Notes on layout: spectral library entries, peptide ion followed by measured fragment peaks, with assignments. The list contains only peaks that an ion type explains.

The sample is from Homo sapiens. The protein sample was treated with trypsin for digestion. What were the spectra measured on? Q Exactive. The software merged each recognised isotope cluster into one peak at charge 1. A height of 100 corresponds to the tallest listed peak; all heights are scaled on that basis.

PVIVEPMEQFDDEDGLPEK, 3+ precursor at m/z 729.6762
183.149  3 = int LP-CO;
185.165  6 = int VI-CO;
197.128  42 = b2;
199.108  12 = int EP-CO;
201.105  7 = int PM-CO;
201.123  14 = int VE-CO;
211.144  4 = int LP;
213.159  5 = int VI;
227.102  22 = int EP;
229.100  7 = int PM;
229.119  4 = int VE;
258.145  10 = y2-H2O;
268.166  5 = int GLP;
276.156  9 = y2;
310.212  30 = b3;
326.172  6 = int VEP;
342.201  3 = int IVE;
355.198  6 = y3-H2O;
358.142  10 = int EPM;
373.208  100 = y3;
381.288  5 = a4;
409.282  16 = b4;
439.255  6 = int IVEP;
486.203  8 = int PMEQ;
510.330  6 = a5;
520.312  2 = b5-H2O;
538.323  45 = b5;
543.314  12 = y5;
635.377  9 = b6;
658.339  7 = y6;
766.422  7 = b7;
787.382  3 = y7;
902.407  6 = y8;
1017.430  11 = y9;
1164.494  6 = y10
Assignment confidence: 0.99

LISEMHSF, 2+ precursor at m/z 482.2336
183.113  7 = int IS-H2O;
189.087  3 = int SE-CO;
199.181  100 = a2;
201.123  7 = int IS;
217.082  13 = int SE;
225.099  32 = int HS;
227.176  11 = b2;
241.112  12 = int MH-CO;
253.120  5 = y2;
269.107  38 = int MH;
338.129  2 = int MHS-H2O;
356.139  7 = int MHS;
372.167  34 = y3-H2O;
390.177  39 = y3;
398.150  2 = int EMH;
485.182  38 = int SEMH;
503.207  11 = y4-H2O;
521.219  9 = y4;
719.281  16 = y6-H2O;
737.294  25 = y6;
850.379  3 = y7
Assignment confidence: 0.98